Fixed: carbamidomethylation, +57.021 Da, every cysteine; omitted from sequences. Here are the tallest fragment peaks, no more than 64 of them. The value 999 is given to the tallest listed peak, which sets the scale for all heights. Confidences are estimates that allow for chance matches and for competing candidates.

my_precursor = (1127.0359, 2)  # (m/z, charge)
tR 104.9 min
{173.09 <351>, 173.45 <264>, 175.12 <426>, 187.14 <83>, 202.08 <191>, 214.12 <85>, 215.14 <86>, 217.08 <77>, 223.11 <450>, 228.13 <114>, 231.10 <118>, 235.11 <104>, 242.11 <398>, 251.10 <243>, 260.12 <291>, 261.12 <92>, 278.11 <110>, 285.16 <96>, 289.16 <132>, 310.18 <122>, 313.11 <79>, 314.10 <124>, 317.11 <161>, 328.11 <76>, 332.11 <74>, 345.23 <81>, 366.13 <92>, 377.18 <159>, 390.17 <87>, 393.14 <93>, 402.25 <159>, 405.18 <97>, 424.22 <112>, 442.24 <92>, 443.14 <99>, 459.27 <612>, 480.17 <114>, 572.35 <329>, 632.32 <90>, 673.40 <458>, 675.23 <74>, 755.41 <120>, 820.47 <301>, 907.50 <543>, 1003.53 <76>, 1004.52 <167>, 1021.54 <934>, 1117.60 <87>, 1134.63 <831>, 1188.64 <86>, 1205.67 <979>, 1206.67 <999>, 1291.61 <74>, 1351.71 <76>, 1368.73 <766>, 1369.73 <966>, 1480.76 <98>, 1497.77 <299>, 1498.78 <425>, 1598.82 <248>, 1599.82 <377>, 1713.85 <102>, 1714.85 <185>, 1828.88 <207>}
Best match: NSDYYNQSIYHIFAINYK, 85%
Modifications: none
Formula: C105H145N25O31
Monoisotopic mass: 2252.0538 Da
Mass error: +1.5 ppm
Intensity explained: 16%
Backbone bonds with an ion: 7 of 17
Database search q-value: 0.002
Protein match: Tetratricopeptide repeat protein (HMPREF0397_1026, D5RCU1)
Organism: Fusobacterium nucleatum
Precursor neutral mass: 2252.057 Da
Stretches of unproven order: N1-S2, Y5-Q7, S8-I12, F13-I15, Y17-K18
Assigned peaks: 310.18 [y2]; 424.22 [y3]; 755.41 [y6]; 1368.73 [y11]; 202.08 [b2]; 317.11 [b3]; 480.17 [b4]; 1351.71 [y11-17]; 1369.73 [y11 isotope]
Another precursor seems to contribute: TASYNDTEYALNSFTLGGGIR [z=2] - 173.09 [b2]; 175.12 [y1]; 260.12 [b3]; 345.23 [y3]; 402.25 [y4]; 459.27 [y5]; 572.35 [y6]; 673.40 [y7]; 820.47 [y8]; 907.50 [y9]; 1021.54 [y10]; 1134.63 [y11]; 1205.67 [y12]; 1497.77 [y14]; 1598.82 [y15]; 1713.85 [y16]

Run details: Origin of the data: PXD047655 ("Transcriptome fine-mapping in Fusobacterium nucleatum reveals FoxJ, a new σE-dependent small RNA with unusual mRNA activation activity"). The origin of the sample is Fusobacterium nucleatum subsp. nucleatum ATCC 23726. Sample conditions: strain: ATCC 23726; material: cells; genome: NZ_CP028109.1. The digesting enzyme was trypsin. Spectra were acquired by HCD fragmentation; the instrument was Orbitrap Fusion.